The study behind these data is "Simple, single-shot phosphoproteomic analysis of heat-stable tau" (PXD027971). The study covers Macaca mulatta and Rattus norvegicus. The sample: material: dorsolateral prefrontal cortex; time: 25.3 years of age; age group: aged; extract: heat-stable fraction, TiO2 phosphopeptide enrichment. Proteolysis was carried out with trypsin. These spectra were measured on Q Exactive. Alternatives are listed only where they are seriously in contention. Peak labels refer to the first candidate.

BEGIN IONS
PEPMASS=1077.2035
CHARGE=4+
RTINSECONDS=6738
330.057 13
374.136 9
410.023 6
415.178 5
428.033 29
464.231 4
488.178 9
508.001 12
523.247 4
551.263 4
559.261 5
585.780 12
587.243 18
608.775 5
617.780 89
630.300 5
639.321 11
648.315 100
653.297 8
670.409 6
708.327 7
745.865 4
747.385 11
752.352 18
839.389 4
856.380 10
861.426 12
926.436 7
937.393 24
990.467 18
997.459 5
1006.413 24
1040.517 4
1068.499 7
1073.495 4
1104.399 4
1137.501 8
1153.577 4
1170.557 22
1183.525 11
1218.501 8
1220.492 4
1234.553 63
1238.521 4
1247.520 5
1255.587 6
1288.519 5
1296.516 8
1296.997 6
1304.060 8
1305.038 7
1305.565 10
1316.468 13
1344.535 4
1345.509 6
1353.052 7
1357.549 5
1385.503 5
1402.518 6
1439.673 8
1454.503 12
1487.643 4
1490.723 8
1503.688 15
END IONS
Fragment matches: y4 at 464.231, y5 at 551.263, y6 at 648.315, y7 at 747.385, y8 at 861.426, y9 at 990.467, y10 at 1137.501, y11 at 1234.553, y11^2 at 617.780, y12^2 at 653.297, y14 at 1503.688, y14^2 at 752.352, y22^2 at 1255.587, b6 at 708.327, b9 at 937.393, b10 at 1104.399, b12 at 1316.468, y6-H2O at 630.300, y11-CH4SO at 1170.557, y11-CH4SO^2 at 585.780, y11-H2O^2 at 608.775, b10-H3PO4 at 1006.413, b12-H3PO4 at 1218.501, b24-H3PO4^2 at 1353.052, internal PM(ox)E at 374.136, internal PSTE at 415.178, internal PM(ox)EN at 488.178, internal PM(ox)ENV at 587.243
Top candidate: SVYSDRGGDS(ph)PDSS(ph)PEEQKS(ph)VIEIPTAPM(ox)ENVPSTESK
Confidence: tentative
Other contenders: SVYSDRGGDS(ph)PDS(ph)S(ph)PEEQKSVIEIPTAPM(ox)ENVPSTESK (doubtful); SVYSDRGGDS(ph)PDS(ph)SPEEQKS(ph)VIEIPTAPM(ox)ENVPSTESK (doubtful)